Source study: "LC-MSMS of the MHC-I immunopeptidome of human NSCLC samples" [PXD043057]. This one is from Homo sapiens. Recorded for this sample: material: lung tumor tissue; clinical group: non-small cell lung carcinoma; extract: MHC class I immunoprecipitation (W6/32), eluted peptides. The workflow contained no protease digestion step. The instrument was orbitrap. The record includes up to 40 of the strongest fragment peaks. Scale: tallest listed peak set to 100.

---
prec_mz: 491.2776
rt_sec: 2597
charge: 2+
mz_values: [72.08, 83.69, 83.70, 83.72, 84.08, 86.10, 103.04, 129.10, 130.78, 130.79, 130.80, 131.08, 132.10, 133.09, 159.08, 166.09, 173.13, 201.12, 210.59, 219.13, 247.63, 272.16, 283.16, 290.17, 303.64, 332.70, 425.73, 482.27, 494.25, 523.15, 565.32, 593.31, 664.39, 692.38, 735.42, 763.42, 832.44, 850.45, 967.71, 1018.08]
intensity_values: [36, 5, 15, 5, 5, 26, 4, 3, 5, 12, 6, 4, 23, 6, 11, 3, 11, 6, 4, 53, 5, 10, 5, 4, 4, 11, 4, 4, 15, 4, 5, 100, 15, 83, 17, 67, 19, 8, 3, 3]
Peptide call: RHAEVVASI (99%)
Calculated monoisotopic mass: 980.5403 Da; Precursor error: +0.3 ppm; Intensity explained: 82%; Bonds covered: 5 of 8; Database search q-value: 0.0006; Taxon: Homo sapiens; Precursor neutral mass: 980.541 Da; Residues whose order the peaks leave open: R1-E4
Marked peaks:
593.31,b5
692.38,b6
763.42,b7
219.13,y2
72.08,immonium V
86.10,immonium L/I
132.10,y1
832.44,b8-H2O
735.42,a7
664.39,a6
494.25,b4
159.08,internal AS
272.16,y3-H2O
850.45,b8
201.12,y2-H2O
565.32,a5
247.63,b4^2
425.73,b8^2
482.27,parent-H2O^2
131.08,internal AS-CO
290.17,y3